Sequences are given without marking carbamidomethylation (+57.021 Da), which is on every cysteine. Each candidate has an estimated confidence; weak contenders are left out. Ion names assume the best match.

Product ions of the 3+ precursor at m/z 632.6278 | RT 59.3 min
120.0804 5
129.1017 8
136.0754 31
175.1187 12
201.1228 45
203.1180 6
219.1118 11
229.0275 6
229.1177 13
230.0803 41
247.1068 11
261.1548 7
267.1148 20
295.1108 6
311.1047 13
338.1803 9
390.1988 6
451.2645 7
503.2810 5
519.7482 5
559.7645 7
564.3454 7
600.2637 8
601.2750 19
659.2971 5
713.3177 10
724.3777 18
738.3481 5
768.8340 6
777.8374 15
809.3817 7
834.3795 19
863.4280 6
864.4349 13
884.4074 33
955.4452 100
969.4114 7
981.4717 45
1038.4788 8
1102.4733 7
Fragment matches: y1+ +R (175.1187), y8+ (981.4717), y9++ +H (559.7645), y11++ +FC (713.3177), y12++ +E (777.8374), y13++ +L (834.3795), b2+ +DI (229.1177), y6-NH3+ (738.3481), y12-H2O++ (768.8340), a2+ (201.1228), internal LEF (390.1988), internal ILEF (503.2810), Imm-F (120.0804)
Candidate sequences: {"DILEFCHPEDQSHLR": "99%"}
Molecular formula: C81H122N24O27S
Monoisotopic mass: 1894.8632 Da
Mass error: -0.9 ppm
Explained intensity: 32%
Bond coverage: 6 of 14
From protein: Aryl hydrocarbon receptor nuclear translocator 2 (ARNT2, Q9HBZ2)
Position in protein: 369-383
Organism: Homo sapiens
Precursor neutral mass: 1894.862 Da
Apparently also in the isolation window: YM(ox)ACCLLYR [z=2] - b2+ (311.1047), y2+ (338.1803), y3+ (451.2645), y4+ (564.3454), y5+ (724.3777), y6+ (884.4074), y7+ (955.4452), y8+ (1102.4733)

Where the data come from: Taxon: Homo sapiens. Digestion: trypsin. Mass spectrometer Orbitrap Eclipse, fragmentation HCD.